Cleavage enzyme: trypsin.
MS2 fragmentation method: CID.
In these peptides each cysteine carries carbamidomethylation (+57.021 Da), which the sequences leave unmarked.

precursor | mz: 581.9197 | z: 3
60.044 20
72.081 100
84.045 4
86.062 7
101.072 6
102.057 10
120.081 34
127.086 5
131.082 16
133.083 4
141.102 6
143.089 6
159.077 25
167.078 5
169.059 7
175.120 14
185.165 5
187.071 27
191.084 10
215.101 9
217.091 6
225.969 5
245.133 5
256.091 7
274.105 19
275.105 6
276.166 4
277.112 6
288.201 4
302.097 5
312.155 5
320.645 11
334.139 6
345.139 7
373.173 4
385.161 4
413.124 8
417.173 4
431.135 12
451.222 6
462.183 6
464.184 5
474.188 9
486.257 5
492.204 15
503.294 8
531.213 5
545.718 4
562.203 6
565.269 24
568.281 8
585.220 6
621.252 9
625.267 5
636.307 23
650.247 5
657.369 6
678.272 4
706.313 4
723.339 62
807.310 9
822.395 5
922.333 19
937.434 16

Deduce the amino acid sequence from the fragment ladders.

Taking the precursor at m/z 581.9197 with its charge of 3+, we get a neutral mass of 1742.737 Da.

y series (read from the C-terminus; start 19.018, water plus a proton):
y1 175.120: +156.102 = R
y3 451.222: +276.102 = a gap that could be E + F
y4 565.269: +114.047 = N
y5 636.307: +71.038 = A
y6 723.339: +87.032 = S
y7 822.395: +99.056 = V
y8 937.434: +115.039 = D
Between the last y ion and the whole peptide (MH+): 806.31 = a gap, left open

b series, reading in from the N-terminus, initial value a proton (1.007):
b2 159.077: +158.070 = a gap that could be A + S, or G + T
b3 274.105: +115.028 = D
b4 345.139: +71.034 = A
b5 492.204: +147.065 = F
b6 621.252: +129.048 = E
b7 678.272: +57.020 = G
b8 807.310: +129.038 = E
b9 922.333: +115.023 = D

Reading, N- to C-terminus: [158.070]DAFEGEDVSAN[276.102]R (unresolved stretches are given as masses).

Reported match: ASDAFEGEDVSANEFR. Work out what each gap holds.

AS accounts for the 158.070 gap (calc. 158.069).
EF accounts for the 276.102 gap (calc. 276.111).
The whole peptide comes to 1742.738 Da, against 1742.737 measured.

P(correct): 0.99
Assigned peaks:
y1	175.120
y3	451.222
y4	565.269
y5	636.307
y6	723.339
y7	822.395
y8	937.434
b2	159.077
b3	274.105
b4	345.139
b5	492.204
b6	621.252
b7	678.272
b8	807.310
b9	922.333
y6-NH3	706.313
b3-H2O	256.091
a2	131.082
internal DA	187.071
internal DV	215.101
internal GED	302.097
internal DAF	334.139
internal DVSA	373.173
S immonium	60.044
V immonium	72.081
E-H2O immonium	84.045
F immonium	120.081